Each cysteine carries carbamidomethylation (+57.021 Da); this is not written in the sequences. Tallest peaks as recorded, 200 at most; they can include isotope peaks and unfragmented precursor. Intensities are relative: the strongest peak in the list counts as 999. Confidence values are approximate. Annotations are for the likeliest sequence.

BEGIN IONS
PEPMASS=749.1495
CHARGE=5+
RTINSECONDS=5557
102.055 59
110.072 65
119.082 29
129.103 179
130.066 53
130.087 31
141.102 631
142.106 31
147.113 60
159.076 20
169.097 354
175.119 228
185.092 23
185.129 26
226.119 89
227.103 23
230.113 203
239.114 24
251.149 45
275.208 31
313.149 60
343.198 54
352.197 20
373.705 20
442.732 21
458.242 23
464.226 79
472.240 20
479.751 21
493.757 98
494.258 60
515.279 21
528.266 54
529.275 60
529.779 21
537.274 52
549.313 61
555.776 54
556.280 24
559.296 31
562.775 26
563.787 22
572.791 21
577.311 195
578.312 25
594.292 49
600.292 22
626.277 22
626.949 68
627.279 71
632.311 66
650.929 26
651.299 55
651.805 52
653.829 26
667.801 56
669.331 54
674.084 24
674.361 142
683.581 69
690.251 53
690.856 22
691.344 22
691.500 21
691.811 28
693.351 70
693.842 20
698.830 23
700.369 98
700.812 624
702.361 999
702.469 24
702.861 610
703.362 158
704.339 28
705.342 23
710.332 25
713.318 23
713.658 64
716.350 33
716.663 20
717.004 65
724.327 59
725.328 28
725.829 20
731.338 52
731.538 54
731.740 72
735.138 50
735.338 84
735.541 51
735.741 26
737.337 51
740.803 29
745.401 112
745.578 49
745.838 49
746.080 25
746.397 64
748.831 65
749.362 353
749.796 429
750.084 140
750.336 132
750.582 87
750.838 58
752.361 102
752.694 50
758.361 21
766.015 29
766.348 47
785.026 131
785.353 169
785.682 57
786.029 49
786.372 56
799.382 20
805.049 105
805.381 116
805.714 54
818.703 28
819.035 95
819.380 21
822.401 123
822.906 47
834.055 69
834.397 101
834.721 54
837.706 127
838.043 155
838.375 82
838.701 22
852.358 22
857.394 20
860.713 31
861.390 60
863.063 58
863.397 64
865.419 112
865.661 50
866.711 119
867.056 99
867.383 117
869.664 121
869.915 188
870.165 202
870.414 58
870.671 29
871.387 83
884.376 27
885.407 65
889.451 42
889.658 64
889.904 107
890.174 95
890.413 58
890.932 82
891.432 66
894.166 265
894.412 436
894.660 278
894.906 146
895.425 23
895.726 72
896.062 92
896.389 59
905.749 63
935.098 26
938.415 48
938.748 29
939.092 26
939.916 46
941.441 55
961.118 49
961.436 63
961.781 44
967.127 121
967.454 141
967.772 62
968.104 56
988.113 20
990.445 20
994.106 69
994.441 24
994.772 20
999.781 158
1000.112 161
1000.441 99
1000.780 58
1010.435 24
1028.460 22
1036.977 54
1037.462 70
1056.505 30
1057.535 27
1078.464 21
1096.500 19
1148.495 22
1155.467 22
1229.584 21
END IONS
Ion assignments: 110.072 imm(H) | 141.102 a2 | 142.106 a2 iso1 | 169.097 b2 | 175.119 y1 | 226.119 int. PGA | 230.113 int. ASA | 313.149 int. PSGA | 352.197 int. THL | 464.226 int. PQTH | 493.757 b10(2+) | 494.258 b10(2+) iso1 | 529.275 b11(2+) | 529.779 b11(2+) iso1 | 563.787 b12-H2O(2+) | 572.791 b12(2+) | 577.311 int. PQTHL | 578.312 int. PQTHL iso1 | 626.949 y19(3+) | 627.279 y19(3+) iso1 | 632.311 b6 | 653.829 y13(2+) | 674.361 int. PPQTHL | 693.351 y14-H2O(2+) | 693.842 y14-NH3(2+) | 702.361 y14(2+) | 702.861 y14(2+) iso1 | 703.362 y14(2+) iso2 | 713.318 y22(3+) | 724.327 y7-NH3 | 725.328 y7-NH3 iso1 | 745.401 b7 | 758.361 b17-H2O(2+) | 766.015 y24(3+) | 766.348 y24(3+) iso1 | 785.026 y25(3+) | 818.703 y26(3+) | 822.401 y18-H3PO4(2+) | 822.906 y18-H3PO4(2+) iso1 | 837.706 y27(3+) | 838.043 y27(3+) iso1 | 838.375 y27(3+) iso2 | 866.711 y28(3+) | 871.387 y18(2+) | 890.932 y19-H3PO4(2+) | 891.432 y19-H3PO4(2+) iso1 | 895.726 y29(3+) | 896.062 y29(3+) iso1 | 896.389 y29(3+) iso2 | 938.415 y31(3+) | 938.748 y31(3+) iso1 | 939.916 y19(2+) | 941.441 y20-H3PO4(2+) | 990.445 y20(2+) | 999.781 y33(3+) | 1000.112 y33(3+) iso1 | 1000.441 y33(3+) iso2 | 1000.780 y33(3+) iso3 | 1037.462 y34(3+) | 1057.535 b11 | 1096.500 y23-NH3(2+) | 1148.495 y24(2+)
Peptide candidates:
1. APPQTHLPSGASSGTGSASATHGGGS[Phospho]PPGTRGPGASVHDR (0.85)
2. none of these (0.15)
Theoretical neutral mass: 3740.7041 Da | Precursor error: +1.9 ppm | Protein match: Large proline-rich protein BAG6 (BAG6, P46379) | Residues: 88-127 | Organism: Homo sapiens | Residues the ladder does not order: A1-P2, P3-H6, P8-S9, S17-A18, S19-A20, G23-S26, P28-D39

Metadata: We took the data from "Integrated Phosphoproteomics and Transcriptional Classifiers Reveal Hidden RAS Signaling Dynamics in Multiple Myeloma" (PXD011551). Species: Homo sapiens. Recorded for this sample: health: multiple myeloma; strain: MM.1S; extract: phosphopeptide enrichment (Fe3+-IMAC). The proteins were cleaved with trypsin. Instrument and fragmentation method: Q Exactive Plus, HCD.